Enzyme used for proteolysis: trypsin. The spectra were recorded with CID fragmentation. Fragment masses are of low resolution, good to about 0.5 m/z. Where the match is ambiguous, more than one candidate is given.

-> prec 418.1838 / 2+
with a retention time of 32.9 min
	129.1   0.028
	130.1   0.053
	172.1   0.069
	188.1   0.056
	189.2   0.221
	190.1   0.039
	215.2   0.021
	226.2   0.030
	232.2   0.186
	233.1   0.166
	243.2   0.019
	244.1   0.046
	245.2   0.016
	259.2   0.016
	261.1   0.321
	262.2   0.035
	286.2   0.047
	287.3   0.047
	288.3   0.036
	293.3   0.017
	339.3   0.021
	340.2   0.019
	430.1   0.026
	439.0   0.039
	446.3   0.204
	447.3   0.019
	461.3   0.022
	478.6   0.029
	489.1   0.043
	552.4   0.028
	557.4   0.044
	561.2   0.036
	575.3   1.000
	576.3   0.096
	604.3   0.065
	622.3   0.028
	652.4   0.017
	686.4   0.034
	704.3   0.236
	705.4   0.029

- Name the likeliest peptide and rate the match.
  MEEVDGR, 99%

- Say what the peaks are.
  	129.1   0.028 unassigned
	130.1   0.053 unassigned
	172.1   0.069 unassigned
	188.1   0.056 unassigned
	189.2   0.221 unassigned
	190.1   0.039 unassigned
	215.2   0.021 unassigned
	226.2   0.030 unassigned
	232.2   0.186 y2
	233.1   0.166 unassigned
	243.2   0.019 unassigned
	244.1   0.046 unassigned
	245.2   0.016 unassigned
	259.2   0.016 unassigned
	261.1   0.321 b2
	262.2   0.035 unassigned
	286.2   0.047 unassigned
	287.3   0.047 unassigned
	288.3   0.036 unassigned
	293.3   0.017 unassigned
	339.3   0.021 unassigned
	340.2   0.019 unassigned
	430.1   0.026 unassigned
	439.0   0.039 unassigned
	446.3   0.204 y4
	447.3   0.019 y4 M+1
	461.3   0.022 unassigned
	478.6   0.029 unassigned
	489.1   0.043 b4
	552.4   0.028 unassigned
	557.4   0.044 y5-H2O
	561.2   0.036 unassigned
	575.3   1.000 y5
	576.3   0.096 y5 M+1
	604.3   0.065 b5
	622.3   0.028 unassigned
	652.4   0.017 unassigned
	686.4   0.034 y6-H2O
	704.3   0.236 y6
	705.4   0.029 y6 M+1

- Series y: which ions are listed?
  y2, y4, y5 and y6.

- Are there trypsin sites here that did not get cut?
  No.